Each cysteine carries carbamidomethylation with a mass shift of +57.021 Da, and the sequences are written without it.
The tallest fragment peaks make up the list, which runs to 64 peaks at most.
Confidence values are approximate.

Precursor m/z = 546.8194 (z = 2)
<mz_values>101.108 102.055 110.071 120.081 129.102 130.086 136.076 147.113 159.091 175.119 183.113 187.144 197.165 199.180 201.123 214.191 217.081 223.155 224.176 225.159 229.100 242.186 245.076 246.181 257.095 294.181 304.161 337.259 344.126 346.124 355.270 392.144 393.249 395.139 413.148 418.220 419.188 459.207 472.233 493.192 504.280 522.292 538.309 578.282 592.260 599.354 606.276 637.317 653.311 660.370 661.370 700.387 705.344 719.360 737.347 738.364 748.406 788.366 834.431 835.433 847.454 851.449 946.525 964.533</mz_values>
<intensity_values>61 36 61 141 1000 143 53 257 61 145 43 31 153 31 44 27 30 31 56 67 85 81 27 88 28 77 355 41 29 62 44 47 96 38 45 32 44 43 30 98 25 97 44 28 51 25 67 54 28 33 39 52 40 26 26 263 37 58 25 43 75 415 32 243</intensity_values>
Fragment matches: y1 = 147.113, y2 = 246.181, y3 = 393.249, y4 = 522.292, y5 = 637.317, y6 = 738.364, y7 = 851.449, y8 = 964.533, b2 = 242.186, b3 = 355.270, b6 = 700.387, b7 = 847.454, b8 = 946.525, y1-H2O = 129.102, y1-NH3 = 130.086, y4-H2O = 504.280, y7-NH3 = 834.431, b2-H2O = 224.176, b2-NH3 = 225.159, b3-H2O = 337.259, a1 = 101.108, a2 = 214.191, parent-NH3 2+ = 538.309, int(TD) = 217.081, int(DE) = 245.076, int(TDE) = 346.124, int(DEF) = 392.144, int(ITDE) = 459.207, int(TDEF) = 493.192, imm(E) = 102.055, imm(F) = 120.081
Likeliest peptide: KLITDEFVK (confidence 99%)
Modifications: none
Matched intensity: 66%
Backbone bonds with an ion: 8 of 8
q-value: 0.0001
Precursor neutral mass: 1091.624 Da
Order taken from the database: none

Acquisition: Species: Homo sapiens. The sample was digested using trypsin. Which instrument and fragmentation? Q Exactive Plus and HCD.